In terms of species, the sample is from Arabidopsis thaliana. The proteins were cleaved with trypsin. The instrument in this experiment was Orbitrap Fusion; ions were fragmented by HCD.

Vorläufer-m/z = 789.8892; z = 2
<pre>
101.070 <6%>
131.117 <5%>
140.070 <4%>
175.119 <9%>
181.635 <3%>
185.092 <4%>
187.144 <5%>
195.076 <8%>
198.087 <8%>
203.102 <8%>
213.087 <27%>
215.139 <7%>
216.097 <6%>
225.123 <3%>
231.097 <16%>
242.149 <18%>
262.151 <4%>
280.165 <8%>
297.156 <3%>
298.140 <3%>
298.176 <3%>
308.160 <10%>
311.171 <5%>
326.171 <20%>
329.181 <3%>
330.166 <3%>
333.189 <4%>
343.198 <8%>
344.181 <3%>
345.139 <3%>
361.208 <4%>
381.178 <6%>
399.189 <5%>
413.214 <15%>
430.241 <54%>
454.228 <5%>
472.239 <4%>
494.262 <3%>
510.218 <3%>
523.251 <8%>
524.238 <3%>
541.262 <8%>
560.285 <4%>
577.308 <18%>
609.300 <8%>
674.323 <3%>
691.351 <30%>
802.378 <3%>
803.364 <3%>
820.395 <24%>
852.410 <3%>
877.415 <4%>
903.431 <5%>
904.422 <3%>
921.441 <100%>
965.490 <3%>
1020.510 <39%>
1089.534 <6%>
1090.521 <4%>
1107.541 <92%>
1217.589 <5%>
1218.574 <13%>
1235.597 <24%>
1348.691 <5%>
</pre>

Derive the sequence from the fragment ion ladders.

A neutral mass of 1577.764 Da follows from the precursor at m/z 789.8892 with charge 2+.

y series (read from the C-terminus; start 19.018, water plus a proton):
y1 175.119: +156.101 = R
y2 262.151: +87.032 = S
y3 333.189: +71.038 = A
y4 430.241: +97.052 = P
y5 577.308: +147.067 = F
y6 691.351: +114.043 = N
y7 820.395: +129.044 = E
y8 921.441: +101.046 = T
y9 1020.510: +99.069 = V
y10 1107.541: +87.031 = S
y11 1235.597: +128.056 = Q
y12 1348.691: +113.094 = L/I
From the final y ion to the whole peptide (MH+): 230.08 = perhaps E + T (order unknown)

Reading from the N-terminal end, the b series starts at a proton (1.007):
b2 231.097: +230.090 = perhaps E + T, or M + V (order unknown)
b3 344.181: +113.084 = L/I
b4 472.239: +128.058 = Q

That gives (230.090 Da)LQSVTENFPASR; these steps do not settle the rest. Leu and Ile weigh the same, so both are written L.

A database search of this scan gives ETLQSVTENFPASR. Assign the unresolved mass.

230.090 Da is ET, whose residues add up to 230.090.
Total: 1577.769 Da calculated, 1577.764 Da from the precursor.

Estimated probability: 99%
Peak annotations: immonium Q at 101.070; y1 at 175.119; internal TL-CO at 187.144; internal QS-H2O at 198.087; a2 at 203.102; b2-H2O at 213.087; internal TL at 215.139; internal QS at 216.097; b2 at 231.097; internal LQ at 242.149; y2 at 262.151; internal LQS-H2O at 311.171; b3-H2O at 326.171; internal LQS at 329.181; internal VTE at 330.166; y3 at 333.189; internal TLQ at 343.198; b3 at 344.181; internal TEN at 345.139; y4-NH3 at 413.214; y4 at 430.241; b4-H2O at 454.228; b4 at 472.239; b5-H2O at 541.262; y5-NH3 at 560.285; y5 at 577.308; y11-H2O^2 at 609.300; y6-NH3 at 674.323; y6 at 691.351; y7-H2O at 802.378; y7-NH3 at 803.364; y7 at 820.395; y8-H2O at 903.431; y8-NH3 at 904.422; y8 at 921.441; y9 at 1020.510; y10-H2O at 1089.534; y10-NH3 at 1090.521; y10 at 1107.541; y11-H2O at 1217.589; y11-NH3 at 1218.574; y11 at 1235.597; y12 at 1348.691